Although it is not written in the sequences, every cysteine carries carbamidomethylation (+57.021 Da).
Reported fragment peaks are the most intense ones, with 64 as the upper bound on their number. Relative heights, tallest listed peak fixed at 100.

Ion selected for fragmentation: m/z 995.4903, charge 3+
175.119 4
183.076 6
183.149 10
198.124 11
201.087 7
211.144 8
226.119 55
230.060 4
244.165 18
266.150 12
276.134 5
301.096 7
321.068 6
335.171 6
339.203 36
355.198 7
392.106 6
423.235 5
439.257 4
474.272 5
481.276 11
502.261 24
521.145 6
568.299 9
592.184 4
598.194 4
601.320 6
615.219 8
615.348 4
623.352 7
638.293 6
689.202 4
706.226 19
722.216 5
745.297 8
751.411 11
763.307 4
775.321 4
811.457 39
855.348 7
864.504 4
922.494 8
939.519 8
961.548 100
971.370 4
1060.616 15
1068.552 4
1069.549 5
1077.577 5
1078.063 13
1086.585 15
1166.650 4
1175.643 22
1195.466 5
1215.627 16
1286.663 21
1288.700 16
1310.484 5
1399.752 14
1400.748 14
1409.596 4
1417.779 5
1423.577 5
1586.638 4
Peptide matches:
1. (+26.02)-AQLYIDCDKM(+15.99)ESAELDVPIQSIFTR 90%
Mods: an acetaldehyde adduct on the N-terminus and oxidation on M10
Theoretical neutral mass: 2983.4307 Da
Precursor error: +6.1 ppm
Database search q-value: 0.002
Protein match: Thrombospondin-1 (Thbs1, P35441)
Position in protein: 165-189
Protein's organism: Mus musculus
Precursor neutral mass: 2983.449 Da
Order not shown by the fragments: A1-Q2, D6-E11, S12-A13, E14-L15, S21-I22, F23-T24
Peak identities: 175.119 -> y1; 183.076 -> internal AE-H2O; 183.149 -> internal PI-CO; 198.124 -> a2; 201.087 -> internal AE; 211.144 -> internal PI; 226.119 -> b2; 339.203 -> b3; 423.235 -> y3; 474.272 -> a4; 481.276 -> y8++; 502.261 -> b4; 615.348 -> b5; 623.352 -> y5; 751.411 -> y6; 864.504 -> y7; 961.548 -> y8; 1060.616 -> y9; 1175.643 -> y10; 1399.752 -> y12-H2O; 1400.748 -> y12-NH3; 1409.596 -> b11; 1417.779 -> y12

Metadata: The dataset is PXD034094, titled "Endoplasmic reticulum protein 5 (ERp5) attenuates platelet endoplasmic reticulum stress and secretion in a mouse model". Sampled organism(s): Mus musculus. Washed mouse platelets stimulated with thrombin (0.5 U/ml, 5 min); releasate and pellet lysed in SDC, reduced, alkylated, trypsin-digested, StageTip cleanup; nanoLC C18 50 cm, 70 min gradient, Orbitrap DDA top-20 HCD. Experimental condition: genotype: wild type; material: platelet releasate; treatment: thrombin 0.5 U/ml; time: 5 min; sex: male. Protease used: trypsin. MS/MS on Q Exactive HF, fragmentation by HCD.